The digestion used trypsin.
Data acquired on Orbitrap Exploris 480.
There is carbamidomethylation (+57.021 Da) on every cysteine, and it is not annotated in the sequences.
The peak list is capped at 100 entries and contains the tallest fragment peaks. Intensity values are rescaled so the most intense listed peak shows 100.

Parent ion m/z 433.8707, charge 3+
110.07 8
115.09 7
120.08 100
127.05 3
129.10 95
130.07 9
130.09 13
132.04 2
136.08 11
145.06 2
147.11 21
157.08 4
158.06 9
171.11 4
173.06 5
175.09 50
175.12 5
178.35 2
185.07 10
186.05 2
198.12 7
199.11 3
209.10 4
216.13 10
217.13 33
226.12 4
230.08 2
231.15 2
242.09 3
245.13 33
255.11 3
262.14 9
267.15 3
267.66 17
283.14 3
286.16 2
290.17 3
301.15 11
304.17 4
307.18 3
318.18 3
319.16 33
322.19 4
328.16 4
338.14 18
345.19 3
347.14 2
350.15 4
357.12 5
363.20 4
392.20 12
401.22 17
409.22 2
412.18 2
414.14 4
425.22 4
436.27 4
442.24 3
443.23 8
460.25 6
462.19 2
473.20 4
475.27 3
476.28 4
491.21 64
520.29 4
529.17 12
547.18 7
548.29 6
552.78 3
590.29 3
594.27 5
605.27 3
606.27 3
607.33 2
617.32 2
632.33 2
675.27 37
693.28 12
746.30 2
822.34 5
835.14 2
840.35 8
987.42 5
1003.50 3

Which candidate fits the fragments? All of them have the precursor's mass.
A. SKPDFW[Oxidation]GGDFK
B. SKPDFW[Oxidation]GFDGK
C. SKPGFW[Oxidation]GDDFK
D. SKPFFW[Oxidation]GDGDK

Which one? D, SKPFFW[Oxidation]GDGDK.

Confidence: 90%
Fragment ions:
120.08,imm. F
129.10,y(1)-H2O
130.09,y(1)-NH3
145.06,int. GD-CO
147.11,y(1)
173.06,int. GD
198.12,b(2)-H2O
199.11,b(2)-NH3
216.13,b(2)
217.13,int. PF-CO
230.08,int. GDG
245.13,int. PF
262.14,y(2)
301.15,y(3)-H2O
319.16,y(3)
338.14,y(6)-H2O++
347.14,y(6)++
350.15,int. FW[Oxidation]
392.20,int. PFF
442.24,b(4)-H2O
443.23,b(4)-NH3
460.25,b(4)
473.20,y(5)-H2O
491.21,y(5)
520.29,int. KPFF
590.29,b(5)-NH3
594.27,int. PFFW[Oxidation]
607.33,b(5)
675.27,y(6)-H2O
693.28,y(6)
822.34,y(7)-H2O
840.35,y(7)
987.42,y(8)